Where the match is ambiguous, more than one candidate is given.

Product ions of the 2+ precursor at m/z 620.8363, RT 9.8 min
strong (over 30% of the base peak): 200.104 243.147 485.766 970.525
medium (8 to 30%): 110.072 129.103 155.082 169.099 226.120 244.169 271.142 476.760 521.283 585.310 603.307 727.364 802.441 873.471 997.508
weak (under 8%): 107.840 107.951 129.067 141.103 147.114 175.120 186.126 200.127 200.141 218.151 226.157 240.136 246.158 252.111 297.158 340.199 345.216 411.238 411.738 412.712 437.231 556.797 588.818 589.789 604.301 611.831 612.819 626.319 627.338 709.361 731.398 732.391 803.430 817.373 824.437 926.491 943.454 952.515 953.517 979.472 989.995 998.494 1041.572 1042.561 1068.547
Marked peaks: [(147.114, "y(1)"), (244.169, "y(2)"), (345.216, "y(3)"), (603.307, "y(5)"), (731.398, "y(6)"), (802.441, "y(7)"), (873.471, "y(8)"), (437.231, "y(8)++"), (970.525, "y(9)"), (485.766, "y(9)++"), (1041.572, "y(10)"), (521.283, "y(10)++"), (556.797, "y(11)++"), (585.310, "y(12)++"), (129.067, "b(2)"), (200.104, "b(3)"), (271.142, "b(4)"), (997.508, "b(11)"), (129.103, "y(1)-H2O"), (226.157, "y(2)-H2O"), (952.515, "y(9)-H2O"), (953.517, "y(9)-NH3"), (476.760, "y(9)-H2O++"), (979.472, "b(11)-H2O"), (243.147, "a(4)"), (611.831, "parent-H2O++"), (141.103, "int AP-CO"), (169.099, "int AP"), (200.141, "int AK"), (240.136, "int AAP"), (297.158, "int GAAP"), (626.319, "int PAAKEE")]
Ranking:
1) AGAAPAAKEETPK - secure
Modified residues: none
Chemical formula: C53H89N15O19
Theoretical neutral mass: 1239.6459 Da
Precursor mass error: +9.8 ppm
Bonds covered: 11 of 12
Cleavage: one end was not made by the enzyme

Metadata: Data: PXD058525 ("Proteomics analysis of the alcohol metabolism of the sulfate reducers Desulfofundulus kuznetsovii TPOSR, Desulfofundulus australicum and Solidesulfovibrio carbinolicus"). Proteolytic enzyme: trypsin. Data were collected with HCD fragmentation on Orbitrap Exploris 480.